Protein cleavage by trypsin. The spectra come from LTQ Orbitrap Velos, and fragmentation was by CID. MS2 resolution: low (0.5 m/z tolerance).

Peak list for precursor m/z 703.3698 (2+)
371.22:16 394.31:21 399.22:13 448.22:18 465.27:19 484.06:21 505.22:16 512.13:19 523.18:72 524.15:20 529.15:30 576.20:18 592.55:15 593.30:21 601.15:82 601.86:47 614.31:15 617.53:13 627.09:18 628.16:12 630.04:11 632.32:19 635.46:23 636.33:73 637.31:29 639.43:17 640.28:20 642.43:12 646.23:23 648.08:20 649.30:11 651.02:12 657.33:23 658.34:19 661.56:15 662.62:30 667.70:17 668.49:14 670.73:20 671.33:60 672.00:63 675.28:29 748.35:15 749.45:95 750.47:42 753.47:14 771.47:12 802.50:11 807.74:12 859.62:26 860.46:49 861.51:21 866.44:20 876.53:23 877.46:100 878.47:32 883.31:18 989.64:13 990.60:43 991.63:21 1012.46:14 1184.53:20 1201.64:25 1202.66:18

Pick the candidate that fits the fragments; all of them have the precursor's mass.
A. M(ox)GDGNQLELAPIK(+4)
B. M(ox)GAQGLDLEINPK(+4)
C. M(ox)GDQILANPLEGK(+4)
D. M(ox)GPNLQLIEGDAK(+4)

D (M(ox)GPNLQLIEGDAK(+4)).

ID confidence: very strong
Peaks accounted for: y_4 = 394.31; y_5-H2O = 505.22; b_5-NH3 = 512.13; y_5 = 523.18; y_5 isotope = 524.15; b_5 = 529.15; y_11 2+ = 601.15; y_12 2+ = 630.04; y_6 = 636.33; y_6 isotope = 637.31; b_6-NH3 = 640.28; b_6 = 657.33; y_7 = 749.45; y_7 isotope = 750.47; y_8-NH3 = 860.46; y_8-NH3 isotope = 861.51; b_8-NH3 = 866.44; y_8 = 877.46; y_8 isotope = 878.47; y_9 = 990.60; y_9 isotope = 991.63; b_9 = 1012.46; b_11 = 1184.53; y_11 = 1201.64; y_11 isotope = 1202.66